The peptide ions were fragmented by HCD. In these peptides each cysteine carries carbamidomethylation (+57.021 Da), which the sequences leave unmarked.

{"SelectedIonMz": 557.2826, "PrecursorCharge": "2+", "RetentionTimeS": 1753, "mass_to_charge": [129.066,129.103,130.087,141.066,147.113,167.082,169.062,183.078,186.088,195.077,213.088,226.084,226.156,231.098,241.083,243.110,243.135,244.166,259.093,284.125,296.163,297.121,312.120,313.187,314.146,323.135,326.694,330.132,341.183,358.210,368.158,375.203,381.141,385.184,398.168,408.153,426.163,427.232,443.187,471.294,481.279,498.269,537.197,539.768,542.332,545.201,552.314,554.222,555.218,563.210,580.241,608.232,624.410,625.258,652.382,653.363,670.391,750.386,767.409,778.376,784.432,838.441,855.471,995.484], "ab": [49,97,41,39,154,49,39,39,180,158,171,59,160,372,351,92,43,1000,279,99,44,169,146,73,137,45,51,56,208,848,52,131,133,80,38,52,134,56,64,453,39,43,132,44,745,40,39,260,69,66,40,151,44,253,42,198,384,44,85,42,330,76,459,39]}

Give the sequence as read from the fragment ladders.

Converting the precursor at m/z 557.2826 (2+) to neutral mass gives 1112.551 Da.

The y series is read from the C-terminus and starts from water plus a proton (19.018):
y1 147.113: +128.095 = K
y2 244.166: +97.053 = P
y3 358.210: +114.044 = N
y4 471.294: +113.084 = L/I
y5 542.332: +71.038 = A
y6 670.391: +128.059 = Q
y7 784.432: +114.041 = N
y8 855.471: +71.039 = A
From the end of the y ladder to the whole peptide (MH+): 258.09 = possibly E + E

From a start of one proton (1.007), the b ions read from the N-terminal end:
b2 259.093: +258.086 = possibly E + E
b3 330.132: +71.039 = A

Together the steps give [258.086]ANQALNPK, with each open stretch written as its mass. I and L are not distinguished.

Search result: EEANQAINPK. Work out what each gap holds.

258.086 Da is EE, whose residues add up to 258.085.
Total: 1112.546 Da calculated, 1112.551 Da from the precursor.

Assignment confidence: 99%
Assigned peaks: y2 (244.166) | y3 (358.210) | y5 (542.332) | y8 (855.471) | y4 (471.294) | y6 (670.391) | a2 (231.098) | b2-18 (241.083) | y7 (784.432) | b2 (259.093) | b5-18 (554.222) | b6-18 (625.258) | y3-17 (341.183) | y6-17 (653.363) | int(AN) (186.088) | y2-18 (226.156) | y1 (147.113) | b3-18 (312.120) | int(ANQ) (314.146) | b4-18 (426.163) | y1-18 (129.103) | int(NQ) (243.110) | y7-17 (767.409) | int(ANQA) (385.184) | y8-17 (838.441) | int(QAI) (313.187) | int(EANQ) (443.187) | b3 (330.132) | int(NQAI) (427.232) | y1-17 (130.087)